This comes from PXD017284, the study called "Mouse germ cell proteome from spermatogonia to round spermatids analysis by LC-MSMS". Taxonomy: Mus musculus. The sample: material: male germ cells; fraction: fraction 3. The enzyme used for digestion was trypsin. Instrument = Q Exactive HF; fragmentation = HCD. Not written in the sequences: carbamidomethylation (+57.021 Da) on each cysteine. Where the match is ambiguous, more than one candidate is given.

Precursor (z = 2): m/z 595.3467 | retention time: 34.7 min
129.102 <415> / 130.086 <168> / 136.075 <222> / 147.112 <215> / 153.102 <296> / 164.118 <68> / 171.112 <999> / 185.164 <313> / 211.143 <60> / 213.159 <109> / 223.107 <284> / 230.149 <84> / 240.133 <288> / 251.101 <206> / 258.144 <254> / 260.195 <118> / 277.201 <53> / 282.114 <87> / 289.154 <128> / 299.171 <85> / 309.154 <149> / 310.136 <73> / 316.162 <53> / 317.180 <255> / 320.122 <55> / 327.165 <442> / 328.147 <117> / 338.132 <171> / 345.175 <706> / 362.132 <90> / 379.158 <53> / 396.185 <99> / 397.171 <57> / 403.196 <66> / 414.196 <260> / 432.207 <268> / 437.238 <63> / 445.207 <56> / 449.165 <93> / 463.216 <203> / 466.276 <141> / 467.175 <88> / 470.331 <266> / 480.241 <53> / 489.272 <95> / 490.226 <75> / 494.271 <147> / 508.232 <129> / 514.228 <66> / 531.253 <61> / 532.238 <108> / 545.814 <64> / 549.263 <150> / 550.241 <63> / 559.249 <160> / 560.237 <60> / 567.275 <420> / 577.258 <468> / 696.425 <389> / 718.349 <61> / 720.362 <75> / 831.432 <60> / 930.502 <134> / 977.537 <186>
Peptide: VLSGHPEPLLK
How sure: near certain
Theoretical neutral mass: 1188.6867 Da
Precursor error: -6.6 ppm
Matched intensity: 30%
Bond coverage: 6 of 10
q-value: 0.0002
Protein: DNA topoisomerase 2-binding protein 1 (Topbp1, Q6ZQF0)
Taxon: Mus musculus
Precursor neutral mass: 1188.679 Da
Peak assignments:
y1-H2O	129.102
y1-NH3	130.086
y1	147.112
a2	185.164
b2	213.159
int LSG-H2O	240.133
int LSG	258.144
y2	260.195
int PEPL	437.238
a5	466.276
y4	470.331
y9 2+	489.272
b5	494.271
y10 2+	545.814
y6	696.425
b7	720.362
b9	930.502
y9	977.537